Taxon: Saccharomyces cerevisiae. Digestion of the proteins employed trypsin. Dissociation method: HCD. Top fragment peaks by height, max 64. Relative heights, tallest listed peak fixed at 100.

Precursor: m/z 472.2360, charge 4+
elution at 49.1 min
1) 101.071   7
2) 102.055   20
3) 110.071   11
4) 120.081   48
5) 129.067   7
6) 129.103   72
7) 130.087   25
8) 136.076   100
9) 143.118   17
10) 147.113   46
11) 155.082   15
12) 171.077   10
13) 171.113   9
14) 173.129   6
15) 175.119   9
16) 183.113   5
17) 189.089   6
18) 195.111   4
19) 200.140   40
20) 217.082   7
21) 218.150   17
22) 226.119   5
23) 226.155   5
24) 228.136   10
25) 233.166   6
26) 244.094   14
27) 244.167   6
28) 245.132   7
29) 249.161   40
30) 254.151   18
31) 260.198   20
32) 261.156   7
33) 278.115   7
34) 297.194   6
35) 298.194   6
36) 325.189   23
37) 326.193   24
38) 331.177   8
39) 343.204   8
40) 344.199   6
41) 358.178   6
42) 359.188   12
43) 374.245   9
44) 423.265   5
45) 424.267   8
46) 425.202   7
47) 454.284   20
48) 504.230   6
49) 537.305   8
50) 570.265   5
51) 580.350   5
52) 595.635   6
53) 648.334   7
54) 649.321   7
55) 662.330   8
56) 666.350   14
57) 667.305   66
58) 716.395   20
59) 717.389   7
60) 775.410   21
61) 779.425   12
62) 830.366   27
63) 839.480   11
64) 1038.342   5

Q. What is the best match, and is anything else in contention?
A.
* TDNKDEEKFIENYLK | 99%

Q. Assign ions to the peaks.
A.
* 147.113 = y1
* 260.198 = y2
* 423.265 = y3
* 537.305 = y4
* 666.350 = y5
* 779.425 = y6
* 595.635 = y14^3
* 217.082 = b2
* 129.103 = y1-H2O
* 130.087 = y1-NH3
* 648.334 = y5-H2O
* 649.321 = y5-NH3
* 189.089 = a2
* 102.055 = immonium E
* 120.081 = immonium F
* 136.076 = immonium Y

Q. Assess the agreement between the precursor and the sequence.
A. The calculated m/z equals 472.2349; accordingly, the error equals +2.3 ppm.

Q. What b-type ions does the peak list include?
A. b2.

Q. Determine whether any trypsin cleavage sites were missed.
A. No cut occurred after K4 and K8, so the count is 2.

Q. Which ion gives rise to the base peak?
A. At m/z 136.076 the ion is immonium Y, which denotes the immonium ion of tyrosine.